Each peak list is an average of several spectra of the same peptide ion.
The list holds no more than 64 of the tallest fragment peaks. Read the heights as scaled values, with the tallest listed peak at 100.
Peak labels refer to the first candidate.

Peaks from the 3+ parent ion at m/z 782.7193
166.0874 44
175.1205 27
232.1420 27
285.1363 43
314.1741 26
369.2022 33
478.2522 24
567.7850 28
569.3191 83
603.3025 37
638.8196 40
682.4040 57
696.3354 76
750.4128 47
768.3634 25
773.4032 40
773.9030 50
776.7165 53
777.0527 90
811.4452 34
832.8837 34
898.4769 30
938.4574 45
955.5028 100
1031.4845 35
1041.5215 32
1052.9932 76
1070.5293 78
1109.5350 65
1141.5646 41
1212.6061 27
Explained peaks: {"175.1205": "y1", "232.1420": "y2", "369.2022": "y3", "569.3191": "y5", "682.4040": "y6", "811.4452": "y7", "898.4769": "y8", "955.5028": "y9", "478.2522": "y9^2+", "1070.5293": "y10", "1141.5646": "y11", "1212.6061": "y12", "938.4574": "y17^2+", "1052.9932": "y19^2+", "1109.5350": "y20^2+", "567.7850": "b9^2+", "603.3025": "b10^2+", "638.8196": "b11^2+", "696.3354": "b12^2+", "768.3634": "b14^2+", "832.8837": "b15^2+", "285.1363": "b5-NH3^2+", "776.7165": "p-H2O^3+", "777.0527": "p-NH3^3+"}
Ranked matches:
1. KLNDDRQYTAADGSEISLHGR	almost certain, 99%
Modified residues: none
Molecular formula: C97H156N32O36
Calculated monoisotopic mass: 2345.1360 Da
Intensity explained: 81%

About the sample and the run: Source organism: Escherichia coli. Fragment ions were generated by HCD.